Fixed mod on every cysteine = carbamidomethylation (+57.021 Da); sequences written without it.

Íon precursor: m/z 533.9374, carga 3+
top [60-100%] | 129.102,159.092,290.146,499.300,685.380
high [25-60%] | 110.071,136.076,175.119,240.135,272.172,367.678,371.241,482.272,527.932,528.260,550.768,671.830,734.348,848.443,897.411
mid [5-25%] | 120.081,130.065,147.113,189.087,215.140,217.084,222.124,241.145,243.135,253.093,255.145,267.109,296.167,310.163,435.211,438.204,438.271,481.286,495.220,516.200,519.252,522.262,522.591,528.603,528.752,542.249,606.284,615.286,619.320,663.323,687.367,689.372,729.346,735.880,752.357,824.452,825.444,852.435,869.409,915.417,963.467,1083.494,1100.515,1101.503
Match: EKIEHDYWQVPR
P(correct): 99%
Chemical formula: C73H106N20O21; Mass error: +3.9 ppm; Matched intensity: 70%; Backbone bonds with an ion: 10 of 11; Measured neutral mass: 1598.790 Da
Fragment ions:
- 499.300: y4
- 159.092: imm(W)
- 685.380: y5
- 272.172: y2
- 371.241: y3
- 136.076: imm(Y)
- 528.260: prec-NH3^3
- 175.119: y1
- 367.678: b6-H2O^2
- 550.768: y8^2
- 240.135: b2-H2O
- 848.443: y6
- 482.272: y4-NH3
- 527.932: prec-H2O^3
- 897.411: b7-H2O
- 671.830: y10^2
- 734.348: b6-H2O
- 110.071: imm(H)
- 963.467: y7
- 255.145: y2-NH3
- 542.249: b8-H2O^2
- 606.284: b9-H2O^2
- 215.140: internal-IE-CO
- 243.135: internal-IE
- 619.320: b5-H2O
- 1101.503: b8
- 253.093: internal-HD
- 1083.494: b8-H2O
- 615.286: b9^2
- 752.357: b6
- 915.417: b7
- 310.163: b5-H2O^2
- 735.880: y11^2
- 481.286: y4-H2O
- 495.220: internal-IEHD
- 267.109: internal-EH
- 663.323: y10-NH3^2

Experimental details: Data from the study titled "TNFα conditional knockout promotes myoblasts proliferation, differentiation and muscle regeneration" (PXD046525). Species of origin: Mus musculus. Nuclear/cytoplasmic protein kit extraction, sonication, acetone precipitation, trypsin digestion, DTT/IAA; nanoLC (EASY-nLC 1200, 25 cm C18, 90 min gradient) on Orbitrap Exploris 480 with FAIMS (-45/-65 V), DDA top-25 HCD. Conditions of this sample: material: primary myoblasts; genotype: floxed control (Tnf flox); time: 2 days differentiation; extract: cytoplasmic protein fraction. The proteins underwent trypsin digestion. The spectra come from Orbitrap Exploris 480, and fragmentation was by HCD.